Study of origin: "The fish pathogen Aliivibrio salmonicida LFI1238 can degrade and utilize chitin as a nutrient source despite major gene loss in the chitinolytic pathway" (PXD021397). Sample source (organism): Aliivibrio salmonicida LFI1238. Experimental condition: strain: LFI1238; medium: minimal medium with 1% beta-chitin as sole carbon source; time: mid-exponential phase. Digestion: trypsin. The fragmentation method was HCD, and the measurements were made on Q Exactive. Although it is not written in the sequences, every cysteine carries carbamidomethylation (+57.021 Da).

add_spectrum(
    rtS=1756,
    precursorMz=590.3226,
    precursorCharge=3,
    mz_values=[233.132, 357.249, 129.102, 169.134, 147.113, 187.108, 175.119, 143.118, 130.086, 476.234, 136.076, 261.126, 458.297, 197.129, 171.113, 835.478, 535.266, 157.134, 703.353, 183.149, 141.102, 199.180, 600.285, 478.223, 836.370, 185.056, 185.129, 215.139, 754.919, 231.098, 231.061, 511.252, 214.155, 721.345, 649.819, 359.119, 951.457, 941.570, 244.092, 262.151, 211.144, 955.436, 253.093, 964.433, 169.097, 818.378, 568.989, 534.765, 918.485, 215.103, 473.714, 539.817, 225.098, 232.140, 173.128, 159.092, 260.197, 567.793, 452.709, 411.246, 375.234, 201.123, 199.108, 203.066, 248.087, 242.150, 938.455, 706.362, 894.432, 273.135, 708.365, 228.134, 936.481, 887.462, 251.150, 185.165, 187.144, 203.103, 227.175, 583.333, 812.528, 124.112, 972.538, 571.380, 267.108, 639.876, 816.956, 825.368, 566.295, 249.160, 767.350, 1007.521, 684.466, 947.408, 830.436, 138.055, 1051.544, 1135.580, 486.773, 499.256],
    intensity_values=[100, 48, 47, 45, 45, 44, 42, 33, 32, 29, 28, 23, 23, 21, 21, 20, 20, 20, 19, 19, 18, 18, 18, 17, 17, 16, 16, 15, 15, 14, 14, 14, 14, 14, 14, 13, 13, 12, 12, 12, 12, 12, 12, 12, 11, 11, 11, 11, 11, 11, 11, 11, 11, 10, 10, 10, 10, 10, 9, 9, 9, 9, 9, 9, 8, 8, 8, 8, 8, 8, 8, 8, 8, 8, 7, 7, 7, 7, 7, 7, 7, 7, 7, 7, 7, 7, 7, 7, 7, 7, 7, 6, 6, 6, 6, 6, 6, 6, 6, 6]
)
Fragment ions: y1 +K at 147.113, y2 +I at 260.197, y3 +P at 357.249, y4 +T at 458.297, y5 +I at 571.380, y6 +I at 684.466, y7 +Q at 812.528, y8 +E at 941.570, y9^2 +H at 539.817, y10^2 +S at 583.333, y11^2 +L at 639.876, y13^2 +TE at 754.919, b2 +M(ox)I at 261.126, y1-H2O at 129.102, y1-NH3 at 130.086, b2-CH4SO at 197.129, a2 at 233.132, precursor-CH4SO^3 at 568.989
Top candidate: M(ox)ITELSHEQIITPIK (confidence 99%)
Elemental formula: C78H133N19O25S; Precursor mass error: +1.1 ppm; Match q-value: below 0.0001; Protein's organism: Aliivibrio salmonicida; Observed mass: 1767.946 Da; Order taken from the database: M1-I2, T3-E4